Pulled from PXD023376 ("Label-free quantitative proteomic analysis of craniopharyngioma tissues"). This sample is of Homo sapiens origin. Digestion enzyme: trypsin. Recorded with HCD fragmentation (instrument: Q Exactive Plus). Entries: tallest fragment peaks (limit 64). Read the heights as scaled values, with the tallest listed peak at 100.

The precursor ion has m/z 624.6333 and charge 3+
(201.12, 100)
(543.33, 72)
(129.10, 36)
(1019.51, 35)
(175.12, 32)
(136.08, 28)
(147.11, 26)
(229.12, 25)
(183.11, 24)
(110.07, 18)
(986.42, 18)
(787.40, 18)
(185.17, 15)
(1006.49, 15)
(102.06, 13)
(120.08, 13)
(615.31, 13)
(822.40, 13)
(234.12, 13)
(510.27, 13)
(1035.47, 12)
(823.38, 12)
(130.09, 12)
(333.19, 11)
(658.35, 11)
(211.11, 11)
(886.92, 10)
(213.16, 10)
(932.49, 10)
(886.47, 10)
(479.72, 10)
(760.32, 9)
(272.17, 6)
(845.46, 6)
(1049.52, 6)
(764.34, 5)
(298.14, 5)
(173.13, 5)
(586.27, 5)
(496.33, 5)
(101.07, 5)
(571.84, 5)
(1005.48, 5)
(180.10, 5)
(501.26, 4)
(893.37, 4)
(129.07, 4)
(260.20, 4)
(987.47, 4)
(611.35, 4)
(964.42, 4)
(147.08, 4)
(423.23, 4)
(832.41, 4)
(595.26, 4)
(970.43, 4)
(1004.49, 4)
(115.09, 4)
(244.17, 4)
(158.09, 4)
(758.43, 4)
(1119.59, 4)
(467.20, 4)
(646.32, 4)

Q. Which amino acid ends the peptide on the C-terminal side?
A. Arginine, R.

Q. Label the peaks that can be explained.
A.
175.12  y1 +R
333.19  y3 +TG
543.33  y5 +PI
272.17  y5++
658.35  y6 +D
787.40  y7 +E
886.47  y8 +V
1049.52  y9 +Y
822.40  y15++
886.92  y16++ +E
229.12  b2 +VE
823.38  b8
986.42  b9 +Y
158.09  y1-NH3
211.11  b2-H2O
201.12  a2
101.07  imm(Q)
102.06  imm(E)
110.07  imm(H)
136.08  imm(Y)

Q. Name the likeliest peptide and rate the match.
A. VEGNSHAQYVEDPITGR (near certain, 99%)
Further peaks fit a co-eluting peptide: EVSSSFDHVIK/2 at m/z 624.32, with y1 147.11, y2 260.20, y4 496.33, y5 611.35, y6 758.43, y7 845.46, y8 932.49